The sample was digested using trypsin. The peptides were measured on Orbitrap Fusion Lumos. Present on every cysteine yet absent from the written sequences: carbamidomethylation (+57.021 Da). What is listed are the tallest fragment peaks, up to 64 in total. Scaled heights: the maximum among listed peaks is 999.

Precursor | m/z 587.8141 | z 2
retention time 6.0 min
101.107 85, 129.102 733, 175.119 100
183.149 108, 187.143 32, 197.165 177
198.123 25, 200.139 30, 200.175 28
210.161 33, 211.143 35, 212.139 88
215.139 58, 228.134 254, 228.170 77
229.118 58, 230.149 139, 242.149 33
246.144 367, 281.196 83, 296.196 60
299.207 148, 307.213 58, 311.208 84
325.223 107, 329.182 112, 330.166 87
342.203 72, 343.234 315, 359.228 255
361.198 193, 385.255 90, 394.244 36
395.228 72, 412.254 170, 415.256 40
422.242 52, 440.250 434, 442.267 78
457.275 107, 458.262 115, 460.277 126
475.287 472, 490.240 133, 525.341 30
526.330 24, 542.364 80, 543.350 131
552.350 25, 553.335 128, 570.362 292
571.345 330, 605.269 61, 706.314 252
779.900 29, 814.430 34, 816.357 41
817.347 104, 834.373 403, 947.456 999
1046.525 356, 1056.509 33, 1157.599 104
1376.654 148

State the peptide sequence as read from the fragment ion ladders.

With m/z 587.8141 and charge 2+, the precursor has a neutral mass of 1173.614 Da.

For the y series, read from the C-terminus and start from water plus a proton (19.018):
y1 175.119: +156.101 = R
y2 361.198: +186.079 = W
y3 490.240: +129.042 = E
y4 605.269: +115.029 = D
y5 706.314: +101.045 = T
y6 834.373: +128.059 = Q
y7 947.456: +113.083 = L/I
y8 1046.525: +99.069 = V
The whole peptide (MH+) lies 128.10 above the last y ion, matching K

From the N-terminus, the b series, with one proton (1.007) as its origin:
b2 228.170: +227.163 = a gap, perhaps K + V
b 570.362: +342.192 = a gap, perhaps R + W
b 814.430: +244.068 = a gap, perhaps D + E
MH+ - H2O - last b ion: 342.18 = a gap, perhaps R + W

KVIQTDEWR, calculated mass 1173.614 Da, is the peptide that was matched. The mass differences alone cannot distinguish L from I.

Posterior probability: 99%
Peak assignments:
y7	947.456
y6	834.373
y8	1046.525
b5	570.362
y5	706.314
y2	361.198
y3	490.240
b5-17	553.335
y6-17	817.347
y1	175.119
a1	101.107
a5	542.364
internal VIQT	442.267
b2	228.170
y4	605.269
y6-18	816.357
b2-17	211.143
b7	814.430
b2-18	210.161
a2	200.175
b5-18	552.350